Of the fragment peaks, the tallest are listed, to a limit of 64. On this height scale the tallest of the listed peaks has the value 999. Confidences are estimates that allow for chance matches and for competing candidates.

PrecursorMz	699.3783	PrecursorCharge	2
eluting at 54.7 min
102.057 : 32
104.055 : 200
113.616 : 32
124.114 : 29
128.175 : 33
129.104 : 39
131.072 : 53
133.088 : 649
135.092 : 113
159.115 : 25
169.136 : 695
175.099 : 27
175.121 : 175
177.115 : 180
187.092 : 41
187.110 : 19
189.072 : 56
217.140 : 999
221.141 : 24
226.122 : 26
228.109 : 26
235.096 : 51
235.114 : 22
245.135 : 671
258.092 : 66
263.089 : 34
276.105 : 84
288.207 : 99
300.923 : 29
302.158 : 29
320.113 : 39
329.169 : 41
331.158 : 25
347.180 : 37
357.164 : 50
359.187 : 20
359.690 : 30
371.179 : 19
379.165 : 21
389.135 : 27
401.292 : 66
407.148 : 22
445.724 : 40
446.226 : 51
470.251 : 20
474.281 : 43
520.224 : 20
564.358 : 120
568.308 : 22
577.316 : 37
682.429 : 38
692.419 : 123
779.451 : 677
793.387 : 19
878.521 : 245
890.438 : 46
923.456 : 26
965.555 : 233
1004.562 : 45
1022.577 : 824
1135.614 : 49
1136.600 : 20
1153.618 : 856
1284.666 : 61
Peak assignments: [(175.121, "y1 +R"), (288.207, "y2 +I"), (401.292, "y3 +I"), (564.358, "y4 +Y"), (692.419, "y5 +Q"), (779.451, "y6 +S"), (878.521, "y7 +V"), (965.555, "y8 +S"), (1022.577, "y9 +G"), (1153.618, "y10 +M"), (577.316, "y10^2"), (1284.666, "y11 +M"), (245.135, "b2 +LM"), (1004.562, "y9-H2O"), (1135.614, "y10-H2O"), (1136.600, "y10-NH3"), (568.308, "y10-H2O^2"), (217.140, "a2"), (159.115, "internal SV-CO"), (187.110, "internal SV"), (189.072, "internal MG"), (235.096, "internal MM-CO"), (258.092, "internal MGS-H2O"), (263.089, "internal MM"), (276.105, "internal MGS"), (320.113, "internal MMG"), (379.165, "internal SQY"), (407.148, "internal MMGS"), (104.055, "imm. M")]
Rank 1: LMMGSVSQYIIR (almost certain)
Modified residues: none | Monoisotopic mass: 1396.7207 Da | Precursor error: +15.3 ppm | Neutral mass: 1396.742 Da

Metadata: Digestion enzyme: trypsin. Instrument: Q Exactive HF-X; fragmentation: HCD.